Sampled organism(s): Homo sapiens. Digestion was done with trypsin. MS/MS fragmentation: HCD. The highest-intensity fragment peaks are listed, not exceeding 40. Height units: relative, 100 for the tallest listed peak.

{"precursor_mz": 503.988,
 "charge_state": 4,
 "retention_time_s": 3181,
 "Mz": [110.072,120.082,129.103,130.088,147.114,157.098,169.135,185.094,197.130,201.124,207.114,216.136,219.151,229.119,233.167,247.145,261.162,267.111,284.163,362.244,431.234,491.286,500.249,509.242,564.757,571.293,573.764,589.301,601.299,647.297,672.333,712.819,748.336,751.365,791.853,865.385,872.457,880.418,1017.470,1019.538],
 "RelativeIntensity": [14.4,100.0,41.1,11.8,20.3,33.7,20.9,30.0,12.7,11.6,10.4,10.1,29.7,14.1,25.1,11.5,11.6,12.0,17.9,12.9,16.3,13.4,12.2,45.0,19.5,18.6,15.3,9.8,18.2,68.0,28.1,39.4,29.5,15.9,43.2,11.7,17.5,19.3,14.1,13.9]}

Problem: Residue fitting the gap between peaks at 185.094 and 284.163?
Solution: The residue mass of valine (V) is 99.068, which matches the gap of 99.069.

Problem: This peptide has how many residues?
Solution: Residue count: 17.

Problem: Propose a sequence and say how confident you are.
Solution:
#1 SPVFSAMFEHEMEESKK - 0.99

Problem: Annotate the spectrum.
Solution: y1 147.114, y3 362.244, y4 491.286, y6 751.365, y7 880.418, y8 1017.470, y8²⁺ 509.242, y9²⁺ 573.764, y10²⁺ 647.297, y11²⁺ 712.819, y12²⁺ 748.336, y13²⁺ 791.853, y14²⁺ 865.385, b2 185.094, b3 284.163, b4 431.234, b6 589.301, y1-H2O 129.103, y1-NH3 130.088, y9-H2O²⁺ 564.757, b5-H2O 500.249, b6-H2O 571.293, a2 157.098, internal PV-CO 169.135, internal PV 197.130, internal SK 216.136, internal VF-CO 219.151, internal VF 247.145, internal EH 267.111, H immonium 110.072, F immonium 120.082

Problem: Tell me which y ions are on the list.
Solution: y1, y3, y4, y6, y7, y8, y9, y10, y11, y12, y13 and y14.